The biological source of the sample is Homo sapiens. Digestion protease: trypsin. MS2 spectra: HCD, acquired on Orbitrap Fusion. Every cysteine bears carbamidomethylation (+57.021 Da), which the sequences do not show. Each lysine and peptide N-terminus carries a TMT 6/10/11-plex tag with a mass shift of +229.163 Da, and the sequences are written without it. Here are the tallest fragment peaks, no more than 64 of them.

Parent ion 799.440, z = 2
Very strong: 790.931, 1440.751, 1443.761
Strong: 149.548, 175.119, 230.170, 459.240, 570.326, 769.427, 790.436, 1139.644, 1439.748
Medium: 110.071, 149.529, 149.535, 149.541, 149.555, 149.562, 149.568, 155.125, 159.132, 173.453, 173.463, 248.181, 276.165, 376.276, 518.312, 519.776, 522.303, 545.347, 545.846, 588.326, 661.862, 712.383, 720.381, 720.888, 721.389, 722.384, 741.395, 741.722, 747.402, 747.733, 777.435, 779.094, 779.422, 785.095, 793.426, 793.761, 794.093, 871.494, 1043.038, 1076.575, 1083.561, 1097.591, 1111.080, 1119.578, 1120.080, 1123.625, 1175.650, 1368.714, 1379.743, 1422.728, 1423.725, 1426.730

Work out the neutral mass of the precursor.
It is 1596.865 Da, since (m/z − 1.00728) × 2 gives that value.

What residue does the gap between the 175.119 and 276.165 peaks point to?
Delta = 101.046; match: threonine (T) (residue mass 101.048).

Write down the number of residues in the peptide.
Its length is 10 residues.

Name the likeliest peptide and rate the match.
GGN[+0.9840]MKEVFTR
ID confidence: probable
Also possible: none

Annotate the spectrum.
m/z 175.119: y1
m/z 276.165: y2
m/z 522.303: y4
m/z 1139.644: y7
m/z 570.326: y7++
m/z 459.240: b3
m/z 1076.575: b6
m/z 1175.650: b7
m/z 588.326: b7++
m/z 661.862: b8++
m/z 712.383: b9++
m/z 790.436: parent-H2O++
m/z 790.931: parent-NH3++
m/z 230.170: intact tag

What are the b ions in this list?
b3, b6, b7, b8 and b9.

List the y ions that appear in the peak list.
y1, y2, y4 and y7.

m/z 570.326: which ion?
m/z 570.326 represents y7++, namely the last 7 residues (MKEVFTR), charge 2+.

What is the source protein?
Creatine kinase B-type (CKB, P12277), residues 243 to 252.